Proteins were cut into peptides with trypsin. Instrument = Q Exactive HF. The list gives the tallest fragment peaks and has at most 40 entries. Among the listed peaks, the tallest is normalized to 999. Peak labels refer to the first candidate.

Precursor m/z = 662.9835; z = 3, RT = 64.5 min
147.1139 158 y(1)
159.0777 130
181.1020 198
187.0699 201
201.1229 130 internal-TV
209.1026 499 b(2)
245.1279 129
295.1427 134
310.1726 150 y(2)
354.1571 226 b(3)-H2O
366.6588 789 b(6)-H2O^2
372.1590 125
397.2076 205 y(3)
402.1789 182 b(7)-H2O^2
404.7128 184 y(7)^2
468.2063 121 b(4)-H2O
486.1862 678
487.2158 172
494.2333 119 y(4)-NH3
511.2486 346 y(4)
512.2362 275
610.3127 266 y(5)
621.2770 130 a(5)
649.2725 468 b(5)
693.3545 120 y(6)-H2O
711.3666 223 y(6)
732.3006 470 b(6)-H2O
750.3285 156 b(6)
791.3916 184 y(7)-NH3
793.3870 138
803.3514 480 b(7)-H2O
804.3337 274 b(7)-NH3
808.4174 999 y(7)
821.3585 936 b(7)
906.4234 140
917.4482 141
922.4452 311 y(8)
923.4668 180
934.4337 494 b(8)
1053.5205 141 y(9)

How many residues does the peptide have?
Peptide length = 17 residues.

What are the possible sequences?
HAYNYTAIMNPTVNSYK, 0.99

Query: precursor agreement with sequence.
The m/z calculates to 662.9841, so the error is -0.9 ppm.

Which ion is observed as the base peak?
The m/z 808.4174 peak is y(7), meaning the last 7 residues (PTVNSYK), charge 1+.